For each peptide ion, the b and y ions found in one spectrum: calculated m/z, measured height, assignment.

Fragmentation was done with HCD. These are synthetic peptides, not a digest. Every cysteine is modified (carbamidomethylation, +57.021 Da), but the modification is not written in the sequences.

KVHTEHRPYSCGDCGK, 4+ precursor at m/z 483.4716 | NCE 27
• 601.595 | 100 (y15^3)
• 536.213 | 98 (y5)
• 668.780 | 91 (y11^2)
• 568.572 | 64 (y14^3)
• 364.165 | 60 (y3)
• 522.886 | 38 (y13^3)
• 696.244 | 35 (y6)
• 783.825 | 31 (y13^2)
• 595.591 | 30 (b15^3)
• 446.189 | 29 (y11^3)
• 600.250 | 28 (y10^2)
• 618.318 | 24 (b10^2)
• 348.626 | 18 (y6^2)
• 365.230 | 18 (b3)
• 733.301 | 15 (y12^2)
• 412.548 | 13 (b10^3)
• 574.802 | 12 (b9^2)
• 204.134 | 11 (y2)
• 783.276 | 10 (y7)
• 298.164 | 10 (b5^2)
• 522.200 | 9 (y9^2)
• 147.113 | 9 (y1)
• 444.744 | 6 (b7^2)
• 595.320 | 5 (b5)
• 383.537 | 5 (b9^3)
• 698.333 | 5 (b11^2)
• 1043.392 | 4 (y9)
• 268.610 | 4 (y5^2)
• 726.844 | 3 (b12^2)
• 489.203 | 3 (y12^3)
• 240.100 | 3 (y4^2)
• 465.891 | 3 (b11^3)
• 183.118 | 1 (b3^2)

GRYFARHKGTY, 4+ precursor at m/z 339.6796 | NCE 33
• 214.130 | 100 (b2)
• 377.193 | 55 (b3)
• 376.204 | 47 (b6^2)
• 182.081 | 35 (y1)
• 444.733 | 24 (b7^2)
• 416.725 | 21 (y7^2)
• 358.530 | 15 (b9^3)
• 524.262 | 13 (b4)
• 751.400 | 12 (b6)
• 595.299 | 11 (b5)
• 508.780 | 10 (b8^2)
• 339.523 | 10 (b8^3)
• 490.259 | 7 (y8^2)
• 537.291 | 7 (b9^2)
• 468.245 | 6 (y4)
• 392.212 | 6 (b10^3)

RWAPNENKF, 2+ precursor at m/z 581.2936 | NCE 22
• 868.406 | 100 (b7)
• 414.225 | 81 (b3)
• 754.363 | 80 (b6)
• 498.754 | 37 (b8^2)
• 294.181 | 25 (y2)
• 408.224 | 25 (y3)
• 625.320 | 24 (b5)
• 748.362 | 21 (y6)
• 996.501 | 15 (b8)
• 343.188 | 14 (b2)
• 166.086 | 13 (y1)

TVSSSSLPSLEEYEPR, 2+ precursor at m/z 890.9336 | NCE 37
• 1119.532 | 100 (y9)
• 272.172 | 56 (y2)
• 201.123 | 22 (b2)
• 564.278 | 13 (y4)
• 693.320 | 11 (y5)
• 1319.648 | 10 (y11)
• 1580.744 | 10 (y14)
• 1232.616 | 8 (y10)
• 1022.479 | 8 (y8)
• 822.363 | 7 (y6)
• 288.155 | 7 (b3)
• 175.119 | 6 (y1)
• 1406.680 | 6 (y12)
• 935.447 | 5 (y7)
• 1493.712 | 4 (y13)
• 401.214 | 3 (y3)
• 375.187 | 2 (b4)
• 560.269 | 2 (y9^2)
• 462.219 | 1 (b5)
• 662.336 | 1 (b7)

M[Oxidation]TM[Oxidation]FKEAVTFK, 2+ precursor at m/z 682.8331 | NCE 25
• 395.229 | 100 (y3)
• 294.181 | 85 (y2)
• 147.113 | 68 (y1)
• 558.792 | 67 (y9^2)
• 969.540 | 53 (y8)
• 970.437 | 53 (b8)
• 694.377 | 49 (y6)
• 565.334 | 38 (y5)
• 1071.485 | 38 (b9)
• 822.472 | 36 (y7)
• 249.090 | 35 (b2)
• 609.315 | 33 (y10^2)
• 396.126 | 31 (b3)
• 1116.576 | 26 (y9)
• 1218.553 | 25 (b10)
• 536.246 | 22 (b9^2)
• 800.332 | 20 (b6)
• 494.297 | 19 (y4)
• 871.369 | 16 (b7)
• 543.194 | 13 (b4)
• 1217.623 | 11 (y10)
• 671.289 | 10 (b5)

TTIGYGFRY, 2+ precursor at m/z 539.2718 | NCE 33
• 762.357 | 100 (y6)
• 875.441 | 55 (y7)
• 705.336 | 21 (y5)
• 542.272 | 21 (y4)
• 203.103 | 19 (b2)
• 182.081 | 9 (y1)
• 976.489 | 3 (y8)
• 485.251 | 3 (y3)
• 438.224 | 2 (y7^2)
• 338.182 | 2 (y2)
• 353.171 | 1 (y5^2)
• 896.462 | 1 (b8)

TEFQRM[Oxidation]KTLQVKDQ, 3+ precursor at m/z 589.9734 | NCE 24
• 231.098 | 100 (b2)
• 769.411 | 81 (y12^2)
• 519.755 | 68 (b8^2)
• 147.076 | 64 (y1)
• 262.103 | 58 (y2)
• 811.422 | 51 (b13^2)
• 617.325 | 48 (y5)
• 753.909 | 42 (b12^2)
• 576.298 | 40 (b9^2)
• 469.232 | 38 (b7^2)
• 489.267 | 35 (y4)
• 730.409 | 35 (y6)
• 390.198 | 30 (y3)
• 689.861 | 26 (b11^2)
• 831.457 | 23 (y7)
• 640.327 | 19 (b10^2)
• 631.848 | 15 (y10^2)
• 695.877 | 12 (y11^2)
• 937.456 | 10 (b7)
• 416.232 | 9 (y7^2)
• 378.166 | 9 (b3)
• 480.280 | 6 (y8^2)
• 662.326 | 5 (b5)
• 365.708 | 5 (y6^2)
• 553.797 | 5 (y9^2)
• 833.933 | 5 (y13^2)
• 309.166 | 4 (y5^2)
• 809.361 | 4 (b6)
• 506.225 | 3 (b4)
• 405.184 | 2 (b6^2)
• 1151.588 | 2 (b9)
• 331.666 | 2 (b5^2)

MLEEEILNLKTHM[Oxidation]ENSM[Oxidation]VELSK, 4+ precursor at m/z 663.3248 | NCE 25
• 802.722 | 100 (y20^3)
• 840.417 | 45 (y21^3)
• 245.132 | 39 (b2)
• 759.708 | 25 (y19^3)
• 896.932 | 13 (y15^2)
• 716.694 | 11 (y18^3)
• 953.474 | 8 (y16^2)
• 374.174 | 7 (b3)
• 147.113 | 6 (y1)
• 673.680 | 6 (y17^3)
• 809.407 | 6 (y7)
• 598.290 | 6 (y15^3)
• 635.985 | 5 (y16^3)
• 783.369 | 4 (y13^2)
• 600.268 | 4 (y10^2)
• 234.145 | 4 (y2)
• 839.911 | 4 (y14^2)
• 923.450 | 3 (y8)
• 799.899 | 3 (b13^2)
• 347.229 | 3 (y3)
• 1010.016 | 3 (y17^2)
• 476.271 | 3 (y4)
• 719.321 | 2 (y12^2)
• 503.217 | 2 (b4)

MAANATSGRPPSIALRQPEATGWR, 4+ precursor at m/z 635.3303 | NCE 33
• 779.412 | 100 (y22^3)
• 694.040 | 75 (y19^3)
• 755.733 | 60 (y21^3)
• 717.719 | 53 (y20^3)
• 803.091 | 52 (y23^3)
• 203.085 | 38 (b2)
• 660.357 | 31 (y18^3)
• 274.122 | 15 (b3)
• 839.955 | 14 (y15^2)
• 631.346 | 13 (y17^3)
• 175.119 | 6 (y1)
• 816.400 | 6 (y7)
• 388.165 | 5 (b4)
• 590.305 | 5 (y5)
• 459.202 | 5 (b5)
• 560.306 | 4 (y15^3)
• 944.458 | 3 (y8)
• 791.428 | 2 (y14^2)
• 642.844 | 2 (y11^2)
• 607.325 | 1 (b18^3)
• 607.325 | 1 (y10^2)
• 360.177 | 1 (y6^2)
• 418.220 | 1 (y3)
• 719.347 | 1 (y6)
• 430.706 | 1 (b9^2)

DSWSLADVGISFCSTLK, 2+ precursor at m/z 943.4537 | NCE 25
• 1012.513 | 100 (y9)
• 1297.646 | 61 (y12)
• 842.408 | 55 (y7)
• 1226.609 | 50 (y11)
• 1111.582 | 29 (y10)
• 1497.762 | 17 (y14)
• 955.492 | 16 (y8)
• 1410.730 | 14 (y13)
• 931.416 | 12 (b9)
• 755.376 | 11 (y6)
• 874.394 | 11 (b8)
• 775.326 | 10 (b7)
• 476.178 | 10 (b4)
• 660.299 | 9 (b6)
• 589.262 | 9 (b5)
• 389.146 | 9 (b3)
• 608.307 | 8 (y5)
• 147.113 | 4 (y1)
• 1044.500 | 4 (b10)
• 448.277 | 3 (y4)

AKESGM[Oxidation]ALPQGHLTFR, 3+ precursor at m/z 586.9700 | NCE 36
• 955.511 | 100 (y8)
• 478.259 | 24 (y8^2)
• 730.399 | 20 (y6)
• 200.139 | 12 (b2)
• 536.319 | 12 (y4)
• 858.458 | 10 (y7)
• 423.235 | 9 (y3)
• 691.308 | 9 (b7)
• 329.182 | 7 (b3)
• 673.378 | 7 (y5)
• 1068.595 | 6 (y9)
• 175.119 | 5 (y1)
• 337.193 | 5 (y5^2)
• 620.271 | 5 (b6)
• 534.801 | 4 (y9^2)
• 804.392 | 4 (b8)
• 1139.632 | 4 (y10)
• 310.639 | 3 (b6^2)
• 322.187 | 3 (y2)
• 429.733 | 2 (y7^2)
• 365.703 | 1 (y6^2)
• 1086.525 | 1 (b11)
• 715.864 | 1 (y13^2)

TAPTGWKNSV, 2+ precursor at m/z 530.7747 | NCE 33
• 444.732 | 100 (y8^2)
• 791.405 | 51 (y7)
• 690.357 | 45 (y6)
• 888.457 | 39 (y8)
• 173.092 | 25 (b2)
• 447.256 | 22 (y4)
• 205.118 | 9 (y2)
• 118.086 | 9 (y1)
• 633.336 | 8 (y5)
• 319.161 | 2 (y3)
• 480.251 | 2 (y9^2)
• 396.206 | 2 (y7^2)
• 428.214 | 2 (b5)
• 270.145 | 1 (b3)
• 943.463 | 1 (b9)